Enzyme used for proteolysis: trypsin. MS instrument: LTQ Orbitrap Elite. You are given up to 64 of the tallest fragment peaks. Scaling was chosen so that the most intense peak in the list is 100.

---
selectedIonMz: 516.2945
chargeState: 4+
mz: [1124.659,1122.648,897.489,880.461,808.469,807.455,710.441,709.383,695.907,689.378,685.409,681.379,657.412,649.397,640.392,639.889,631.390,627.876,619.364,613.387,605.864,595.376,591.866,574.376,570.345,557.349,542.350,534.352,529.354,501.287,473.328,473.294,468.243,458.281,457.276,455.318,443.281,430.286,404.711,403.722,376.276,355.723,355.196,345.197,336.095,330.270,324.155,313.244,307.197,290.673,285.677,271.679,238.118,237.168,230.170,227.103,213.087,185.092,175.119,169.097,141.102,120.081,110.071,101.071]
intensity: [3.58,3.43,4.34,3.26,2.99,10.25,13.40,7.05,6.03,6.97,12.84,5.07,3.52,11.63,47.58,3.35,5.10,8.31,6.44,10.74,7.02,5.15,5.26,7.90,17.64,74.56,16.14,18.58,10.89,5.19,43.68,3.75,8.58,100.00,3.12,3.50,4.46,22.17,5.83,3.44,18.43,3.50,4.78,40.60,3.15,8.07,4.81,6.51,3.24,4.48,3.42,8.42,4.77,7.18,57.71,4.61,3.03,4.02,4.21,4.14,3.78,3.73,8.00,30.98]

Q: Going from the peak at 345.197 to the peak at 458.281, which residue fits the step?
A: The interval measures 113.084 and matches leucine or isoleucine (L/I), residue mass 113.084.

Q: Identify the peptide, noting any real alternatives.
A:
  [TMT6plex]-DLVQPDK[TMT6plex]PAS[Phospho]PK[TMT6plex] (99%)

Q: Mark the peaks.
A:
m/z 101.071: imm(Q)
m/z 141.102: internal PA-CO
m/z 169.097: internal PA
m/z 185.092: internal PD-CO
m/z 213.087: internal PD
m/z 230.170: tag ion
m/z 237.168: y2^2
m/z 271.679: y3-H3PO4^2
m/z 307.197: y4-H3PO4^2
m/z 336.095: internal PAS[Phospho]
m/z 345.197: b1
m/z 355.723: y5-H3PO4^2
m/z 376.276: y1
m/z 404.711: y5^2
m/z 430.286: a2
m/z 455.318: y2-H2O
m/z 458.281: b2
m/z 473.294: internal DK[TMT6plex]
m/z 473.328: y2
m/z 529.354: a3
m/z 534.352: y6-H3PO4^2
m/z 542.350: y3-H3PO4
m/z 557.349: b3
m/z 570.345: internal PDK[TMT6plex]
m/z 591.866: y7-H3PO4^2
m/z 613.387: y4-H3PO4
m/z 619.364: b7-NH3^2
m/z 627.876: b7^2
m/z 640.392: y8-H3PO4^2
m/z 657.412: a4
m/z 685.409: b4
m/z 689.378: y8^2
m/z 710.441: y5-H3PO4
m/z 880.461: b6-NH3
m/z 897.489: b6

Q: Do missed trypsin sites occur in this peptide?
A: There are none.

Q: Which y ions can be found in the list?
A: y1, y2, y5 and y8.

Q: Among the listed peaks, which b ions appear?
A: b1, b2, b3, b4, b6 and b7.

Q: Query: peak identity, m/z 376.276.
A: For m/z 376.276, the assignment is y1: the last residue (K), charge 1+.